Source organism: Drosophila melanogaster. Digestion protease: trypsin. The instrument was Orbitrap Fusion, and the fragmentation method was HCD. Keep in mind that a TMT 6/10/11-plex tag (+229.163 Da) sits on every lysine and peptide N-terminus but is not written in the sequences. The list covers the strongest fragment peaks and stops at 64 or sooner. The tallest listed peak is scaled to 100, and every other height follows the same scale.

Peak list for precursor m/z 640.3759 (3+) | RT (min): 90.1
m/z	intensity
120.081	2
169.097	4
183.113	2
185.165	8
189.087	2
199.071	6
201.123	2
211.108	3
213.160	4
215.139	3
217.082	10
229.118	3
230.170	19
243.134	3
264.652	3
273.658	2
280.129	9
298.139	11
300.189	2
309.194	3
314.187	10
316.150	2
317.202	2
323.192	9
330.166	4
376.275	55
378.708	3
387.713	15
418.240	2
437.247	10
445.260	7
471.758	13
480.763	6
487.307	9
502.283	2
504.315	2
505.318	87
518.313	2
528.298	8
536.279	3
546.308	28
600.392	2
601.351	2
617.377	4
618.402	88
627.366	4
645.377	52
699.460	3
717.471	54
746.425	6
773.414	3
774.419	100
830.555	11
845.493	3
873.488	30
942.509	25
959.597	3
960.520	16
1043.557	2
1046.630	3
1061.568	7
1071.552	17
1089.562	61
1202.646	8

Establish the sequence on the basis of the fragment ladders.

Charge 3+ and m/z 640.3759 put the neutral mass of the precursor at 1918.106 Da.

y series, read from the C-terminus, starting from water plus a proton (19.018):
y1 376.275: +357.257 = K(+229.16)
y2 505.318: +129.043 = E
y3 618.402: +113.084 = L/I
y4 717.471: +99.069 = V
y5 830.555: +113.084 = L/I
y6 959.597: +129.042 = E
y7 1046.630: +87.033 = S
Subtract the last y ion from the whole peptide (MH+): 872.48 = unidentified residues

b ladder from the N-terminus, baseline proton = 1.007:
b1 317.202: +316.195 = S with the terminal +229.16
b2 445.260: +128.058 = Q
b3 546.308: +101.048 = T
b4 645.377: +99.069 = V
b5 774.419: +129.042 = E
b6 873.488: +99.069 = V
b7 960.520: +87.032 = S
b8 1089.562: +129.042 = E
b9 1202.646: +113.084 = L/I

The match is the peptide SQTVEVSEIVLEK. Its calculated mass is 1918.103 Da. Note that the steps do not separate L from I.

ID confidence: 0.99
Fragment assignments: int TV-H2O at 183.113, int IV-CO at 185.165, int SE-CO at 189.087, int SE-H2O at 199.071, int TV at 201.123, int VE-H2O at 211.108, int IV at 213.160, int EI-CO at 215.139, int SE at 217.082, int VE at 229.118, cleaved tag at 230.170, int EI at 243.134, int EVS-H2O at 298.139, int EVS at 316.150, b1 at 317.202, int TVE at 330.166, y1 at 376.275, b2 at 445.260, y2-H2O at 487.307, y2 at 505.318, a3 at 518.313, b3-H2O at 528.298, b3 at 546.308, y3-H2O at 600.392, a4 at 617.377, y3 at 618.402, b4-H2O at 627.366, b4 at 645.377, y4-H2O at 699.460, y4 at 717.471, a5 at 746.425, b5 at 774.419, y5 at 830.555, a6 at 845.493, b6 at 873.488, b7-H2O at 942.509, y6 at 959.597, b7 at 960.520, y7 at 1046.630, a8 at 1061.568, b8-H2O at 1071.552, b8 at 1089.562, b9 at 1202.646